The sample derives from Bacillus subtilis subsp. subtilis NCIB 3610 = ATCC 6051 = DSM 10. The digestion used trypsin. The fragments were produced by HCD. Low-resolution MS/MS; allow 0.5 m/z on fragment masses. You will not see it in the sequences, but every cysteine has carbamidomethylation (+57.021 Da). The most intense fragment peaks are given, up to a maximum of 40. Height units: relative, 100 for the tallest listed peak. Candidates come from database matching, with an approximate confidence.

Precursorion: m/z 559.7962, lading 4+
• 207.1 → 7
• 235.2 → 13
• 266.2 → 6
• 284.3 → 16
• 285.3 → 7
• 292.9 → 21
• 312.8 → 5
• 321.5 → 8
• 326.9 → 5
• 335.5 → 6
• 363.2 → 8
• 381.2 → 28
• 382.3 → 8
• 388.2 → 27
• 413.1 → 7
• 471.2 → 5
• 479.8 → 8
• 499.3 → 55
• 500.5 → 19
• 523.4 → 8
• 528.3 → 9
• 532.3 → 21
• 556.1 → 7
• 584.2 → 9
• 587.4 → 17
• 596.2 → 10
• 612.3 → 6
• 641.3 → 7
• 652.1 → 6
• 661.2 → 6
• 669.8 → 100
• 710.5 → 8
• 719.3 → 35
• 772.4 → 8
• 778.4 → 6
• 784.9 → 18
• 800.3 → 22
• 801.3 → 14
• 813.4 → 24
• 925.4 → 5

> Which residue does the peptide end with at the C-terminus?
It is lysine (K).

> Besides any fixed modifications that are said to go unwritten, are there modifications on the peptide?
No, there is none to report.

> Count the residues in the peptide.
Peptide length = 18 residues.

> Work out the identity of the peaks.
284.3: y2
381.2: y3
528.3: y4
641.3: y5
321.5: y5 2+
778.4: y6
925.4: y7
596.2: y9 2+
669.8: y10 2+
719.3: y11 2+
479.8: y11 3+
784.9: y12 2+
813.4: y13 2+
499.3: b4
612.3: b5
335.5: b6 2+
800.3: b7
266.2: y2-H2O
363.2: y3-H2O
471.2: a4
772.4: a7
382.3: y3 isotope
500.5: b4 isotope
801.3: b7 isotope

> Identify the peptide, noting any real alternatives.
VRENIGMVFQHFHLFPHK 0.99

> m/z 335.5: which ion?
Peak m/z 335.5 -> b6 2+: the first 6 residues (VRENIG), charge 2+.

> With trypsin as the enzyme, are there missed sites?
1 missed, following R2.

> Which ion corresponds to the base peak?
That peak, m/z 669.8, is y10 2+: the last 10 residues (FQHFHLFPHK), charge 2+.

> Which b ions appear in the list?
b4, b5, b6 and b7.